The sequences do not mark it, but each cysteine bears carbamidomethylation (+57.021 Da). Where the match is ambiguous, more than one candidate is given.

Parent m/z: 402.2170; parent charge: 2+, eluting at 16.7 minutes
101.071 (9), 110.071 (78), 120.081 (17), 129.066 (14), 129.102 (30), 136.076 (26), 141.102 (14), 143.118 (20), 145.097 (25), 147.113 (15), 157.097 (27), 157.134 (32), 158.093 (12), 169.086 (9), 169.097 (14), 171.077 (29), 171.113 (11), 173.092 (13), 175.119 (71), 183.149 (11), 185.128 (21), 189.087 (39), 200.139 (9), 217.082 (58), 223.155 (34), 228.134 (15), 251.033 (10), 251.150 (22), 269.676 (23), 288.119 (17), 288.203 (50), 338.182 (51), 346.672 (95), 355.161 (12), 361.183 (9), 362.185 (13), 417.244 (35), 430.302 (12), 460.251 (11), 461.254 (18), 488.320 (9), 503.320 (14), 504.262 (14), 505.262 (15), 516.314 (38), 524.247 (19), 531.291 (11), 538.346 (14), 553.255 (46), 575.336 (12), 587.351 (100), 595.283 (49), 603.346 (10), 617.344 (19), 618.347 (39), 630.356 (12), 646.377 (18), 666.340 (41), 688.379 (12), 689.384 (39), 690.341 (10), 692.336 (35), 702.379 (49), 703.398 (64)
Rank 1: TDAVELR
Probability: 99%
Modifications: none; Molecular formula: C33H58N10O13; Calculated mass: 802.4185 Da; Backbone bonds with an ion: 6 of 6; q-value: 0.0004
Ions assigned:
158.093 y1-NH3
175.119 y1
189.087 a2
217.082 b2
288.119 b3
288.203 y2
417.244 y3
516.314 y4
587.351 y5
702.379 y6

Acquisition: Proteolysis: trypsin. Setup: Orbitrap Exploris 480, HCD.